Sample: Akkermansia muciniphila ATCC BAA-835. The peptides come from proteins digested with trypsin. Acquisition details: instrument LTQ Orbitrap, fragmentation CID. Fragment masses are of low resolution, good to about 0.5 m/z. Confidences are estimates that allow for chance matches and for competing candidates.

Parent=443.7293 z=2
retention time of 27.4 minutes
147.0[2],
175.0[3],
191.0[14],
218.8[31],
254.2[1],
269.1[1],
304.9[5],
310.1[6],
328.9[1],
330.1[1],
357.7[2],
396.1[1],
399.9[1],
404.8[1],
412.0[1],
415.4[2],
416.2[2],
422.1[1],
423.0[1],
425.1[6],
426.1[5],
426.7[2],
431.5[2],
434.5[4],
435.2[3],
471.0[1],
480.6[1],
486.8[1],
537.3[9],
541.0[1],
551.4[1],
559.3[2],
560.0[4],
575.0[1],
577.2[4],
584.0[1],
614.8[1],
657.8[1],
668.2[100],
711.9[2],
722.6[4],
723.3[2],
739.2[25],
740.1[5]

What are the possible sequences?
FAMNIYK
P(correct): 0.99

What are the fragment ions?
191.0 a2+ | 218.8 b2+ | 310.1 y2+ | 537.3 y4+ | 577.2 b5+ | 668.2 y5+ | 723.3 b6-NH3+ | 739.2 y6+